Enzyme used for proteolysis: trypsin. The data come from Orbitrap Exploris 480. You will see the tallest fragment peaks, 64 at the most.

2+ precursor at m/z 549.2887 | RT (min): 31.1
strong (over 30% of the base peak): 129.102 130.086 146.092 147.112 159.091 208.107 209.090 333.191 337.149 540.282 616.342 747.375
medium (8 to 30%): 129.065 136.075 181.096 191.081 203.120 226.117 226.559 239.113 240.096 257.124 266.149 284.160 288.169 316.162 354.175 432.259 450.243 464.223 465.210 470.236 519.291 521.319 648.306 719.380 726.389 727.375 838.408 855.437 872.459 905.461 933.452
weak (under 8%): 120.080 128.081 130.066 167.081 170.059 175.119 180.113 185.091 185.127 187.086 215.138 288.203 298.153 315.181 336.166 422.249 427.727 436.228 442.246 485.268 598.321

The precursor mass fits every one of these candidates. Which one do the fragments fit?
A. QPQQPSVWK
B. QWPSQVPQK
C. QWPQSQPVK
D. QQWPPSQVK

Best fit: A
Totals of matched b and y ions: 8 for A, 2 for B, 2 for C and 3 for D.

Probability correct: 99%
Marked peaks: 616.342 (y5); 333.191 (y2); 337.149 (b3-NH3); 159.091 (W immonium); 147.112 (y1); 129.102 (y1-H2O); 540.282 (precursor-H2O(2+)); 747.375 (b7-H2O); 209.090 (b2-NH3); 130.086 (y1-NH3); 208.107 (b2-H2O); 354.175 (b3); 727.375 (y6-NH3); 257.124 (int(QQ)); 933.452 (b8-H2O); 284.160 (int(PSV)); 855.437 (y7-NH3); 648.306 (b6-H2O); 464.223 (b4-H2O); 316.162 (y2-NH3); 519.291 (y4); 465.210 (b4-NH3); 872.459 (y7); 266.149 (int(PSV-H2O)); 432.259 (y3); 226.117 (b2); 470.236 (int(PSVW)); 726.389 (y6-H2O); 185.091 (int(PS)); 336.166 (b3-H2O); 315.181 (y2-H2O); 427.727 (y7-H2O(2+)); 167.081 (int(PS-H2O))